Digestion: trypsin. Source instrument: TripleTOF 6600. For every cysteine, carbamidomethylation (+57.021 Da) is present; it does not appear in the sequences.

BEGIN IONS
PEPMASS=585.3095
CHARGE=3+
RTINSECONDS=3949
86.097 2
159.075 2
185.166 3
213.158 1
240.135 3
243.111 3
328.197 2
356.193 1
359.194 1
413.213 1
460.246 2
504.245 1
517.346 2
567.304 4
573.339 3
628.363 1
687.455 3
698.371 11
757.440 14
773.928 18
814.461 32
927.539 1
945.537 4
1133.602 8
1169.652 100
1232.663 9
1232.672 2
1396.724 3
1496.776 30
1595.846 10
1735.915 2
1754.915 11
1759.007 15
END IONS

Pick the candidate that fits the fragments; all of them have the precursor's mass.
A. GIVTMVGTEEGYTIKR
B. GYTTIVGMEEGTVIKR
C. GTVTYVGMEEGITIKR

The answer is C. Matches (b and y ions) = 1 for A, 0 for B and 11 for C.

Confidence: 0.99
Annotated peaks: 86.097 [immonium L/I], 159.075 [b2], 240.135 [b3-H2O], 359.194 [b4], 504.245 [b5-H2O], 517.346 [y4], 567.304 [y10(2+)], 687.455 [y6], 698.371 [y12(2+)], 945.537 [y8], 1133.602 [y10], 1232.663 [y11], 1496.776 [y13], 1595.846 [y14]
Likely interfering peptide: AGNIGPMLAVAR, 2+, precursor 585.33. Ions: 243.111 [b3], 356.193 [b4], 413.213 [b5], 757.440 [y7], 814.461 [y8], 927.539 [y9]